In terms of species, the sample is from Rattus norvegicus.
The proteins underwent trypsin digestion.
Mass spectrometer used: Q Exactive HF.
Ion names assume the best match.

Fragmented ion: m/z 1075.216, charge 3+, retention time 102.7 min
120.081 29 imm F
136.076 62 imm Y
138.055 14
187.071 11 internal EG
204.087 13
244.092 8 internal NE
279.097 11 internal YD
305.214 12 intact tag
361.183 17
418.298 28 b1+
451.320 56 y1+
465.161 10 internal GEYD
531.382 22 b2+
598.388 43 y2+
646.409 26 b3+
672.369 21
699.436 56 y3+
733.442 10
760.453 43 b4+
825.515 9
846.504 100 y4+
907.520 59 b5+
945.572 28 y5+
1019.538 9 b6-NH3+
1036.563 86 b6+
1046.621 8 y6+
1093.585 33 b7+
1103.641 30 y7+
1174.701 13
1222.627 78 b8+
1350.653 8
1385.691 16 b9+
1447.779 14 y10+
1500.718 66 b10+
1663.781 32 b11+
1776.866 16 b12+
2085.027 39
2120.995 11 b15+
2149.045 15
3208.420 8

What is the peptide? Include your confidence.
[TMTpro]-LIDNFEGEYDYITNEGTVFTFK[TMTpro]
Estimated probability: 99%

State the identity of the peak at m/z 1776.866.
The peak at m/z 1776.866 comes from b12+, that is, the first 12 residues (LIDNFEGEYDYI), charge 1+.

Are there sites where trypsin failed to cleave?
The peptide contains none.

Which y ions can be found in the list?
y1, y2, y3, y4, y5, y6, y7 and y10.